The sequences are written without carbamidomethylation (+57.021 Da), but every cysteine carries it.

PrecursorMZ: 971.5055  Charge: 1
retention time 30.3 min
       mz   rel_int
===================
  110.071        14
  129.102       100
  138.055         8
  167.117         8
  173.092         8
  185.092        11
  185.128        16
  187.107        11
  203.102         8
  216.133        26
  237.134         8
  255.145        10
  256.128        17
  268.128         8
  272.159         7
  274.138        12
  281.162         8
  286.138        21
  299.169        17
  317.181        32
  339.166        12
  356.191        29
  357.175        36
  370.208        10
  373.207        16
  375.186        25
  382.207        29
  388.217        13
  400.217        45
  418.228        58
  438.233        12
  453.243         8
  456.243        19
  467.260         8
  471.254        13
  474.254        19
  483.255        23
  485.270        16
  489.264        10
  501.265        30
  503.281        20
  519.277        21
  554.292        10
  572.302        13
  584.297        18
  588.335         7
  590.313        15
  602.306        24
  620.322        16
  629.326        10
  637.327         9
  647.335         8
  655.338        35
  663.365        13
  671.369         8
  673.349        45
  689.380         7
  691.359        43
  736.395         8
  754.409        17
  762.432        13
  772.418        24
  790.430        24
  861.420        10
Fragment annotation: 418.228 [b4], 400.217 [b4-H2O], 673.349 [b7-H2O], 691.359 [b7], 655.338 [y6], 317.181 [b3], 501.265 [b5-H2O], 375.186 [int TTTA], 790.430 [b8], 602.306 [b6-H2O], 772.418 [b8-H2O], 519.277 [b5], 256.128 [int TTA-H2O], 373.207 [int TTAV], 620.322 [b6], 663.365 [a7], 762.432 [a8], 274.138 [int TTA], 554.292 [y5], 637.327 [y6-H2O], 453.243 [y4], 272.159 [int TAV]
Rank 1: TSKTTTAVY
Assignment confidence: 0.99
Modifications: none
Molecular formula: C42H70N10O16
Calculated mass: 970.4971 Da
Mass error: +1.1 ppm
Intensity explained: 44%
Bonds covered: 6 of 8
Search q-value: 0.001
Precursor neutral mass: 970.498 Da

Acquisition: PMA-differentiated THP-1 cells infected with BCG-GFP; lysis, immunoprecipitation with W6/32 (HLA class I), acid elution, RP-HPLC cleanup into two pooled fractions (odd/even); nanoLC-MS/MS on Orbitrap Fusion Lumos, HCD, searched with no enzyme specificity. Sample details: organism: Homo sapiens infected with Mycobacterium bovis BCG; strain: THP-1; material: macrophage-like cells (PMA-differentiated); treatment: infection with BCG-GFP; extract: HLA class I-bound peptides (W6/32 immunoprecipitation); fraction: pooled even HPLC fractions. Prep note: protease digestion skipped. Data acquired on Orbitrap Fusion Lumos.